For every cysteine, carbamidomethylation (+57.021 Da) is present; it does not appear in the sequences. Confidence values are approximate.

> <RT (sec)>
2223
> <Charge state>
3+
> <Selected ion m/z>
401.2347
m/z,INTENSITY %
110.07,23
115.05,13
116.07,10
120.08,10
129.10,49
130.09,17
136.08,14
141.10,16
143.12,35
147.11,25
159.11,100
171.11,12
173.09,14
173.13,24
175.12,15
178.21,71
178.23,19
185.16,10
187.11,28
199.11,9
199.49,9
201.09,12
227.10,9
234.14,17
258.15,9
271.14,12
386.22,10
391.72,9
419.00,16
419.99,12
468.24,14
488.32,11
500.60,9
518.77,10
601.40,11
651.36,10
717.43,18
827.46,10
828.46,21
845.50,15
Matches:
#1 SVAVQK(+114.04)QISK	firm
Modifications: a diglycine remnant of ubiquitin on K6; Molecular formula: C51H92N16O17; Mass error: -0.3 ppm; Bond coverage: 6 of 9; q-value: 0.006; Protein match: Superkiller complex protein 3 (SKIC3, Q6PGP7); Location: 1175-1184; Taxon: Homo sapiens; Order not fixed by the main ion series: S1-V2, K6-I8
Fragment assignments: 159.11 a2, 129.10 y1-H2O, 187.11 b2, 147.11 y1, 828.46 y6-NH3, 717.43 y5, 234.14 y2, 130.09 y1-NH3, 845.50 y6, 468.24 b5-NH3, 827.46 y6-H2O, 258.15 b3

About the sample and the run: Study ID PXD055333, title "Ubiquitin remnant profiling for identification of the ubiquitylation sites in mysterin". In terms of species, the sample is from Homo sapiens. Sample details: strain: HEK293T; material: cells; genotype: mysterin RING finger mutant (H4014N) overexpression; extract: K-ε-GG ubiquitin remnant peptide enrichment. Cleavage enzyme: trypsin. Spectra from Orbitrap Fusion Lumos, fragmentation method HCD.